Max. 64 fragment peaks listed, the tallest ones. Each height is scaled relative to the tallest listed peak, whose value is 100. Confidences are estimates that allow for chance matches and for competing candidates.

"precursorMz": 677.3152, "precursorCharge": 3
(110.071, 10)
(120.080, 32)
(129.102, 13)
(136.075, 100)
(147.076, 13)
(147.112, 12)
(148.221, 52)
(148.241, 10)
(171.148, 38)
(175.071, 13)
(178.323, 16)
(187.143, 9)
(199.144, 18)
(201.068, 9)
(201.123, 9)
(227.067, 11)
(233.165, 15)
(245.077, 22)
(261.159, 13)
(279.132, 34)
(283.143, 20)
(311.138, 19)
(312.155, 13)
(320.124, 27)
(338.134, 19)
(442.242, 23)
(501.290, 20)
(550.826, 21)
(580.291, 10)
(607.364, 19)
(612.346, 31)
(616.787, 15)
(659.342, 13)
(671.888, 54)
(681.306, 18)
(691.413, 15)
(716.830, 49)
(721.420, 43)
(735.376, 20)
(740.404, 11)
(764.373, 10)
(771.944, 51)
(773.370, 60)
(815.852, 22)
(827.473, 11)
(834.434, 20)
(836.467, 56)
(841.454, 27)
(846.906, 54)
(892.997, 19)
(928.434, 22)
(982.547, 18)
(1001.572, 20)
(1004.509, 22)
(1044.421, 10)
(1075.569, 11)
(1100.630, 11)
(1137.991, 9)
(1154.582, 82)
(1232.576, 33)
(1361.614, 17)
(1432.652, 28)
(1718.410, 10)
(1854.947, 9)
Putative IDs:
1. SSYFLAEC(+125.05)YTQGIGTHK | firm, 99%
Mods: N-ethylmaleimide on C8; Chemical formula: C91H132N22O29S; Bonds covered: 12 of 16; Measured neutral mass: 2028.924 Da; Residues whose order the peaks leave open: G12-I13, G14-H16
Ions assigned: 147.112 = y1 | 442.242 = y4 | 612.346 = y6 | 740.404 = y7 | 841.454 = y8 | 1004.509 = y9 | 1232.576 = y10 | 616.787 = y10^2+ | 1361.614 = y11 | 681.306 = y11^2+ | 1432.652 = y12 | 716.830 = y12^2+ | 773.370 = y13^2+ | 846.906 = y14^2+ | 928.434 = y15^2+ | 175.071 = b2 | 338.134 = b3 | 129.102 = y1-H2O | 764.373 = y13-H2O^2+ | 320.124 = b3-H2O | 147.076 = a2 | 233.165 = int(FL-CO) | 261.159 = int(FL) | 283.143 = int(YF-CO) | 311.138 = int(YF) | 110.071 = immonium H | 120.080 = immonium F | 136.075 = immonium Y

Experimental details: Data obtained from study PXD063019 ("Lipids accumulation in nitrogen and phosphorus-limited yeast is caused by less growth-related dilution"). Species listed for the study: Yarrowia lipolytica and Rhodotorula toruloides. Sample conditions: strain: IFO0880; material: cells; method: label-free data-dependent acquisition, Orbitrap Fusion Lumos. The digest was prepared with trypsin. Fragmentation method: HCD.